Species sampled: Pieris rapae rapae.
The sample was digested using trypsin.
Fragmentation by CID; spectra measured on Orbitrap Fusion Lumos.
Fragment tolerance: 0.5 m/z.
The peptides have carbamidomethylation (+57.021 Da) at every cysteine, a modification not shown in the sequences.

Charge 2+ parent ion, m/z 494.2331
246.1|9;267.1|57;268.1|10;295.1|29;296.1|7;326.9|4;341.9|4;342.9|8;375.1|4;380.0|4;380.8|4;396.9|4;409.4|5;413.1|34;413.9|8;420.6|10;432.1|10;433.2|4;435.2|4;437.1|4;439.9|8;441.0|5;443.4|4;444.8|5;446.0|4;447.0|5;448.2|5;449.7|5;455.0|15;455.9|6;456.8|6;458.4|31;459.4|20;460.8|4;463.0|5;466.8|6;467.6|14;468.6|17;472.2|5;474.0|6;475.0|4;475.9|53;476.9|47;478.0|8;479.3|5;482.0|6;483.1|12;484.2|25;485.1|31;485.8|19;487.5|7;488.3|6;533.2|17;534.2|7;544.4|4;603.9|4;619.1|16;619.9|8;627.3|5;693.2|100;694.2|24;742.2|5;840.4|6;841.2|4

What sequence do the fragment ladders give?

The precursor sits at m/z 494.2331 with charge 2+, so the neutral mass is 986.452 Da.

y ions, from the C-terminus, starting at water plus a proton (19.018):
y2 246.1: +227.1 = a mass that would fit A + R, or K/Q + V, or L/I + N
y3 375.1: +129.0 = E
y4 432.1: +57.0 = G
y5 533.2: +101.1 = T
y6 693.2: +160.0 = C(+57.02)
y7 840.4: +147.2 = F
Between the last y ion and the whole peptide (MH+): 147.1 = F

b series from the N-terminal end, starting value H+ (1.007):
b2 295.1: +294.1 = a mass that would fit F + F, or F + M(+15.99), or M + Y, or M(+15.99) + M(+15.99)
b3 455.0: +159.9 = C(+57.02)
b? 742.2: +287.2 = a mass that would fit M + R, or T + W
Subtract the last b ion from the whole peptide (MH+, less water): 227.2 = a mass that would fit A + R, or K/Q + V, or L/I + N

Putting the steps together: FFCTGE[227.1]. This is not a full sequence.

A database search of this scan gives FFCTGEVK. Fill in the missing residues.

- VK: calculated 227.163, observed 227.1
The peptide's calculated mass is 986.453 Da.

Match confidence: 0.99
Peak labels: 693.2 y6, 267.1 a2, 485.1 p-H2O++, 295.1 b2, 694.2 y6 M+1, 533.2 y5, 455.0 b3, 432.1 y4, 420.6 y7++, 246.1 y2, 534.2 y5 M+1, 455.9 b3 M+1, 840.4 y7, 742.2 b6, 375.1 y3, 433.2 y4 M+1, 437.1 b3-H2O